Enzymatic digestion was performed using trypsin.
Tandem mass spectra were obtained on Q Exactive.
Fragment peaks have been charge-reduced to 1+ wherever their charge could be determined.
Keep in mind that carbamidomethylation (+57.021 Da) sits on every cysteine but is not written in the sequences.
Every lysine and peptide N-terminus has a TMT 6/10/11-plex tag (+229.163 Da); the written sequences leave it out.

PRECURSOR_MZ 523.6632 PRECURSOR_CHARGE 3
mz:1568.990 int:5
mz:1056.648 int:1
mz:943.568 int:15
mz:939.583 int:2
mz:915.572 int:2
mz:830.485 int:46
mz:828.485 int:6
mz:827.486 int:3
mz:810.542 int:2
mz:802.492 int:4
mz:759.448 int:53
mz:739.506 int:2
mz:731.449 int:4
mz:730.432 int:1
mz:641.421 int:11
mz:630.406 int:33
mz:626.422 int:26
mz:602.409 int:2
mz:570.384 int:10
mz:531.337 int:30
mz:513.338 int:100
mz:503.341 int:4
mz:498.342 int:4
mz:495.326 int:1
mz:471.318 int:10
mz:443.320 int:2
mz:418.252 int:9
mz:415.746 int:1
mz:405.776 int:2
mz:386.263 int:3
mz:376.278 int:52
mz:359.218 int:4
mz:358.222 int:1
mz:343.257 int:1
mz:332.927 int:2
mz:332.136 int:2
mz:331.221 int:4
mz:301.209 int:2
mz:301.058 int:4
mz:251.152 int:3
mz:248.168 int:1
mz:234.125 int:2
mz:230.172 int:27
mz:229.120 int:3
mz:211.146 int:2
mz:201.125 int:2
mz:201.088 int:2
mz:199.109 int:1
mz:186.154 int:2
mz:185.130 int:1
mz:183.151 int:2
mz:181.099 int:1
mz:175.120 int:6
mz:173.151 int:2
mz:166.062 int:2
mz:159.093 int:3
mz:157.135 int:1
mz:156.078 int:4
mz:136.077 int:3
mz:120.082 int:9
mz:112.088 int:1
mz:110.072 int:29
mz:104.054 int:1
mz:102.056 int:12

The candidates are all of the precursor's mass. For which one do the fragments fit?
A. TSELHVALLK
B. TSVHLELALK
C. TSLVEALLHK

The answer is C.

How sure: firm, 99%
Ion assignments: 376.278 = y1 +K; 513.338 = y2 +H; 626.422 = y3 +L; 739.506 = y4 +L; 810.542 = y5 +A; 405.776 = y5^2+; 939.583 = y6 +E; 331.221 = b1 +T; 418.252 = b2 +S; 531.337 = b3 +L; 630.406 = b4 +V; 759.448 = b5 +E; 830.485 = b6 +A; 943.568 = b7 +L; 1056.648 = b8 +L; 495.326 = y2-H2O; 503.341 = a3; 602.409 = a4; 731.449 = a5; 802.492 = a6; 915.572 = a7; 1568.990 = precursor; 157.135 = internal-AL-CO; 185.130 = internal-AL; 201.088 = internal-EA; 201.125 = internal-SL; 229.120 = internal-VE; 251.152 = internal-LH; 102.056 = immonium E; 110.072 = immonium H; 230.172 = tag ion